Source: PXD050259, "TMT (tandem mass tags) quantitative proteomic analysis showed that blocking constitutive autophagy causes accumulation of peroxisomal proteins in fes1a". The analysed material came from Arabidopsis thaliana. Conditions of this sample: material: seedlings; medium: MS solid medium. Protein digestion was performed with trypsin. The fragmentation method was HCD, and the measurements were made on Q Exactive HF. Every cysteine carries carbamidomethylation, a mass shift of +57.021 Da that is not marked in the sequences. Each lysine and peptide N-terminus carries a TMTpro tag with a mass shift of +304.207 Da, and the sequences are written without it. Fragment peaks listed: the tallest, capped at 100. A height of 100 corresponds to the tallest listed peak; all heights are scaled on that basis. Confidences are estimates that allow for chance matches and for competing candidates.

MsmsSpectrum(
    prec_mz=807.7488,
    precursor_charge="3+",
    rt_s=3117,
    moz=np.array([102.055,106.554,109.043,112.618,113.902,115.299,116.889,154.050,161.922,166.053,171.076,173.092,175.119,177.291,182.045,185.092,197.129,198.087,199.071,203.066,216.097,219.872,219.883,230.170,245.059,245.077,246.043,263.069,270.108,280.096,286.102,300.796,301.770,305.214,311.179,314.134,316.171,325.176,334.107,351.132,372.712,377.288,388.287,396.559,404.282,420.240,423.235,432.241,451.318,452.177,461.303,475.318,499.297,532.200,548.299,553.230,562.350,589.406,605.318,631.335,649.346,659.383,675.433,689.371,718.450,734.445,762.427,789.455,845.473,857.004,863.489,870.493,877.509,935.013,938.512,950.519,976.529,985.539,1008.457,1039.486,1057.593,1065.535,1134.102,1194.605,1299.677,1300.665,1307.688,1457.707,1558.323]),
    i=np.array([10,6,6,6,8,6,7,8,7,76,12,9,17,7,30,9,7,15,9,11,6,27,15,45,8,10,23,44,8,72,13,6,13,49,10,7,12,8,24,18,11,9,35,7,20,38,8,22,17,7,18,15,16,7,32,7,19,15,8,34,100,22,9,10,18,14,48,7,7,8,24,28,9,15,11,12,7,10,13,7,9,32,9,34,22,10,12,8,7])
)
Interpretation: DQTITSDEIKETTANM(ox) (prob. 0.99)
Monoisotopic mass: 2420.2238 Da | Share of listed intensity explained: 50% | Bond coverage: 14 of 15 | Neutral mass: 2420.225 Da | Order not fixed by the main ion series: E8-I9
Fragment assignments: 166.053 (y1), 280.096 (y2), 351.132 (y3), 452.177 (y4), 553.230 (y5), 420.240 (b1), 548.299 (b2), 649.346 (b3), 762.427 (b4), 863.489 (b5), 950.519 (b6), 1065.535 (b7), 1307.688 (b9), 870.493 (b10++), 935.013 (b11++), 985.539 (b12++), 216.097 (y2-CH4SO), 263.069 (y2-NH3), 334.107 (y3-NH3), 605.318 (y8-H2O++), 631.335 (b3-H2O), 845.473 (b5-H2O), 976.529 (b12-H2O++), 173.092 (internal TA), 203.066 (internal SD), 245.077 (internal DE), 562.350 (internal KE), 675.433 (internal EIK), 102.055 (imm. E), 305.214 (cleaved tag)